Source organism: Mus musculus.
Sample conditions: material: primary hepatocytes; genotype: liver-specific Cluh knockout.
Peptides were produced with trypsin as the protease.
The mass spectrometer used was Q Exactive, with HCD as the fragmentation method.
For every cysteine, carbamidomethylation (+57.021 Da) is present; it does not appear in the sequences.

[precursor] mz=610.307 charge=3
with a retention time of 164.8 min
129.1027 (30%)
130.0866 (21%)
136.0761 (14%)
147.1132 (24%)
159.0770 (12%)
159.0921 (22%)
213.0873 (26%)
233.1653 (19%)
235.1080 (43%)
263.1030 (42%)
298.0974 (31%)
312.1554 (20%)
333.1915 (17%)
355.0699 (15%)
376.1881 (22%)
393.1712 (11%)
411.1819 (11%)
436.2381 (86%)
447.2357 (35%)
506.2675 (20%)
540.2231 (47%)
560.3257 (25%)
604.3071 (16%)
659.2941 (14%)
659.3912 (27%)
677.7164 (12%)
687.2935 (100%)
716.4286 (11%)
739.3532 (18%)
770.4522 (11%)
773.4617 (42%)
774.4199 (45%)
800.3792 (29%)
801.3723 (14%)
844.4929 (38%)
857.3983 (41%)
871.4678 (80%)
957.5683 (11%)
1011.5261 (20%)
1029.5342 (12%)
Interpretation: HCLEFLGTPDVINWK
How sure: 99%
Intensity explained: 73% | Bond coverage: 13 of 14 | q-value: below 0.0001 | From protein: Glycine N-acyltransferase-like protein (Gm4952, Q5FW57) | Protein positions: 84-98 | Protein's organism: Mus musculus | Stretches of unproven order: H1-C2
Interpreted peaks:
129.1027 → y1-18
130.0866 → y1-17
147.1132 → y1
159.0770 → internal GT
159.0921 → Imm-W
213.0873 → internal PD
298.0974 → b2
312.1554 → internal PDV
333.1915 → y2
393.1712 → b3-18
411.1819 → b3
436.2381 → y7^2
447.2357 → y3
506.2675 → y9-18^2
540.2231 → b4
560.3257 → y4
604.3071 → parent-18^3
659.2941 → a5
659.3912 → y5
687.2935 → b5
774.4199 → y6
800.3792 → b6
857.3983 → b7
871.4678 → y7
1011.5261 → y9-18
1029.5342 → y9